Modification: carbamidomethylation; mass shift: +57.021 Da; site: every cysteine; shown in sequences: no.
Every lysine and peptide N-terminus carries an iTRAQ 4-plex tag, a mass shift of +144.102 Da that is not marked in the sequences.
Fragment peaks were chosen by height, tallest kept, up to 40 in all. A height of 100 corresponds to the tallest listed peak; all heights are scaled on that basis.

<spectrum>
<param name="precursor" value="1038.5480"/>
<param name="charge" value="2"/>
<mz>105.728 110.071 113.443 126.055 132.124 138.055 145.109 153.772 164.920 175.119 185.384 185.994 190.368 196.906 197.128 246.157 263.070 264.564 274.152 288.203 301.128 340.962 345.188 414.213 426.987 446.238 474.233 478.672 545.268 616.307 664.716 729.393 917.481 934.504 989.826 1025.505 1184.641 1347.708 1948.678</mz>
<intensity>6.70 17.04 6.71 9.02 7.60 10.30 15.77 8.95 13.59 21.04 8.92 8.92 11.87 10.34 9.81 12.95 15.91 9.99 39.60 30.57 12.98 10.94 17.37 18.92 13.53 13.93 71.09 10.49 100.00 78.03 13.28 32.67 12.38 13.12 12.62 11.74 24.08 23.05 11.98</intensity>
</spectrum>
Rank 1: EAEAAIYHLQLFEELR [0.99]
Formula: C92[13C]3H146N23[15N]O28; Precursor mass error: +0.2 ppm; Bonds covered: 10 of 15; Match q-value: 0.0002; From protein: Pyruvate kinase PKM (Pkm, P52480); Location: 384-399; Organism: Mus musculus; Measured neutral mass: 2075.081 Da; Stretches of unproven order: H8-L9, Q10-E14
Fragment matches: 175.12 (y1 +R), 288.20 (y2 +L), 934.50 (y7), 1184.64 (y9 +HL), 1347.71 (y10 +Y), 274.15 (b1 +E), 345.19 (b2 +A), 474.23 (b3 +E), 545.27 (b4 +A), 616.31 (b5 +A), 729.39 (b6 +I), 917.48 (y7-NH3), 246.16 (a1), 446.24 (a3), 301.13 (internal YH), 414.21 (internal IYH), 110.07 (H immonium), 145.11 (cleaved tag)

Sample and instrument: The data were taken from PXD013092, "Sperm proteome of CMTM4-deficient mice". Organism of origin: Mus musculus. Digested with trypsin. For these measurements the instrument was Q Exactive.